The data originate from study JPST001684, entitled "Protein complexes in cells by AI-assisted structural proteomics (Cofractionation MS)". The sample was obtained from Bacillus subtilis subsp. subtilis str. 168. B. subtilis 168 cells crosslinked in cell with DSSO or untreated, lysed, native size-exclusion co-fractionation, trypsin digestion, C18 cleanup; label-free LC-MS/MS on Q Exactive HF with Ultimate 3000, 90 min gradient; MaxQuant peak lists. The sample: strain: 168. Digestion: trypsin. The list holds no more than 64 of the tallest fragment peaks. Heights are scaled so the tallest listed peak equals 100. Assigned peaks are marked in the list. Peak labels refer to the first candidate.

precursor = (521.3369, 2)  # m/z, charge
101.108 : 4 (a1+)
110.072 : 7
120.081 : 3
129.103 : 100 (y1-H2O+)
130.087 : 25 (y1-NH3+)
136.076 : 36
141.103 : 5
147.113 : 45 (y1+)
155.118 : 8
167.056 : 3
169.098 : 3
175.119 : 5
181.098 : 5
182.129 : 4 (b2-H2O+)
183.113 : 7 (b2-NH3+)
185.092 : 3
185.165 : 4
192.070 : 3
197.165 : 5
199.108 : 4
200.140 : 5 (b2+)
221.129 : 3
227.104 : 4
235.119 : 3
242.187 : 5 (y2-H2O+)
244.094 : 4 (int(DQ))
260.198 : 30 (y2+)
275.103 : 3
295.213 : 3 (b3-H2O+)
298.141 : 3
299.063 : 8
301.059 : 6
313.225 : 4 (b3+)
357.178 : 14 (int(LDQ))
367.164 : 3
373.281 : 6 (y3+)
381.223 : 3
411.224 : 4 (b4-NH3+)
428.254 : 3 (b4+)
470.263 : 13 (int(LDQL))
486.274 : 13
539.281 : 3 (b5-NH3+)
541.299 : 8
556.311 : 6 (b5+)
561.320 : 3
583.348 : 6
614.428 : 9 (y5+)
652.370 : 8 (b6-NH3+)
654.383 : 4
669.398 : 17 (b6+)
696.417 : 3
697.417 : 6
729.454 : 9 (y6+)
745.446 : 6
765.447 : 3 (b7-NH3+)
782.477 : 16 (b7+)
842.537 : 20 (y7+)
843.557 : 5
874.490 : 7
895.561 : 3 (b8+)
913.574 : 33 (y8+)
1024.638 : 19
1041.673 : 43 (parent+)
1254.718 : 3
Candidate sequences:
1. KALDQLILK - 0.99
Formula: C48H88N12O13
Calculated monoisotopic mass: 1040.6594 Da
Error: -0.1 ppm
Backbone bonds with an ion: 8 of 8
From protein: Formate-dependent phosphoribosylglycinamide formyltransferase (purT, P39771)
Position in protein: 376-384
Order not fixed by the main ion series: none